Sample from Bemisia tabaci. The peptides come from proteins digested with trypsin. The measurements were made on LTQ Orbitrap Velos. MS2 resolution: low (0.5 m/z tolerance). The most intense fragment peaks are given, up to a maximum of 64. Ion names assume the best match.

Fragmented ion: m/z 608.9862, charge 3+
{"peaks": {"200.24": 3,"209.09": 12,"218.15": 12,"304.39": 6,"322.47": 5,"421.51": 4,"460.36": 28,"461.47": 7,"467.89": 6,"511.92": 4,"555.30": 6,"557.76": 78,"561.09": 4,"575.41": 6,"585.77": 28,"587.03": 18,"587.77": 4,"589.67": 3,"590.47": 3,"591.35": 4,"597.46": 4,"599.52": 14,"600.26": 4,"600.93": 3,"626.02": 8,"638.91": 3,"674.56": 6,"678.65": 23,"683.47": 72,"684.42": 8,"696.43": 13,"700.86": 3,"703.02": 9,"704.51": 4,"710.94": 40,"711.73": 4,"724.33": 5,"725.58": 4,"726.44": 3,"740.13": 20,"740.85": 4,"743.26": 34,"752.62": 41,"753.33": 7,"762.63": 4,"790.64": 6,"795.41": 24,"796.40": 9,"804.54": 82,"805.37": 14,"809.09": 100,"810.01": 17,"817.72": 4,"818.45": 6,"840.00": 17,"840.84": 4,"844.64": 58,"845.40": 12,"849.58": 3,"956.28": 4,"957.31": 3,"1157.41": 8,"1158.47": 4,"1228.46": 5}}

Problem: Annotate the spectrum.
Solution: [(218.15, "y2 +AK"), (460.36, "y4 +IE"), (575.41, "y5 +D"), (704.51, "y6 +E"), (638.91, "y11^2"), (703.02, "y12^2 +Q"), (752.62, "y13^2 +V"), (809.09, "y14^2 +I"), (844.64, "y15^2 +A"), (209.09, "b2 +HA"), (511.92, "b9^2"), (626.02, "b11^2 +VE"), (683.47, "b12^2 +D"), (740.13, "b13^2 +I"), (804.54, "b14^2 +E"), (840.00, "b15^2 +A"), (200.24, "y2-H2O"), (795.41, "b14-H2O^2"), (461.47, "y4+i")]

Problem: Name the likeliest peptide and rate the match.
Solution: HAIVQSTERVEDIEAK
Confidence: 0.99

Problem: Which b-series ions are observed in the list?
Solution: b2, b9, b11, b12, b13, b14 and b15.

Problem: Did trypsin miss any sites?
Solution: 1, on the C-terminal side of R9.

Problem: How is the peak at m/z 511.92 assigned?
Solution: That's b9^2 at m/z 511.92, in other words the first 9 residues (HAIVQSTER), charge 2+.